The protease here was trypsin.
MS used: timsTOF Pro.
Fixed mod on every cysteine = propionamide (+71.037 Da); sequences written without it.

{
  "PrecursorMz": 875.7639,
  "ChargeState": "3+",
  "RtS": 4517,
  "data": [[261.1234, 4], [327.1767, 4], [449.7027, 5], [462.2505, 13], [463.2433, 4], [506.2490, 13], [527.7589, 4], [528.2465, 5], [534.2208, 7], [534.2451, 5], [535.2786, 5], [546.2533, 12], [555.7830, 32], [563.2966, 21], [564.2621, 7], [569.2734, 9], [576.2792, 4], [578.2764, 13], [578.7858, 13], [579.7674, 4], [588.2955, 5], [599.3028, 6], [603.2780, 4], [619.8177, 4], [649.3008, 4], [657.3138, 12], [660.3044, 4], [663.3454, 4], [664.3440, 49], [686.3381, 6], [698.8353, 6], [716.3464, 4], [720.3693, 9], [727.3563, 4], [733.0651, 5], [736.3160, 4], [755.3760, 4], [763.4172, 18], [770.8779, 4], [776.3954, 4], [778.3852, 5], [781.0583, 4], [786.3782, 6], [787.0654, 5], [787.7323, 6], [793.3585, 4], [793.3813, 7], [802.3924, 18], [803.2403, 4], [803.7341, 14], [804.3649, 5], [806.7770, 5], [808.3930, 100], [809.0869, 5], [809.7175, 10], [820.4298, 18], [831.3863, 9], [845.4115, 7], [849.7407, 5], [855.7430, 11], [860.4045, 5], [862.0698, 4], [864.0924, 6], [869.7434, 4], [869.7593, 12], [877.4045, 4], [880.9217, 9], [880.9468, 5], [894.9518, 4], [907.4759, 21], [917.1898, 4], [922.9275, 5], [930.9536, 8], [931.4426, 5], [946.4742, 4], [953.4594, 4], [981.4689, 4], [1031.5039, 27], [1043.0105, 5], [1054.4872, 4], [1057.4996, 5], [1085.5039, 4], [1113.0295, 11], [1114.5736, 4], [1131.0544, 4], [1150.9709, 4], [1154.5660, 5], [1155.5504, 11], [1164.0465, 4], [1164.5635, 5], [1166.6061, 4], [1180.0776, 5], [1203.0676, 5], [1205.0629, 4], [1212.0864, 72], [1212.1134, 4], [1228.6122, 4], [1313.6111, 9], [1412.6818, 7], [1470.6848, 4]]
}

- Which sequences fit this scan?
  TTPTYGDLNHLVSATM[+15.9949]SGVTTCLR
Match confidence: very strong
Alternatives: -

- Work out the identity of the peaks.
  {"y3": 462.2505, "y9++": 527.7589, "int(PTYGD)": 534.2208, "b5-H2O": 546.2533, "y4": 563.2966, "b5": 564.2621, "y10-H2O++": 569.2734, "y10++": 578.2764, "b6-H2O": 603.2780, "y12++": 657.3138, "y5": 664.3440, "b14-NH3++": 727.3563, "b7": 736.3160, "y6": 763.4172, "b15++": 786.3782, "y22+++": 808.3930, "y7": 820.4298, "b8-H2O": 831.3863, "parent-H2O+++": 869.7593, "y8": 907.4759, "b18-H2O++": 922.9275, "b19++": 981.4689, "y19++": 1031.5039, "y9": 1054.4872, "y20++": 1113.0295, "y21-H2O++": 1154.5660, "y10": 1155.5504, "y22-H2O++": 1203.0676, "y22++": 1212.0864, "y12": 1313.6111, "y13": 1412.6818}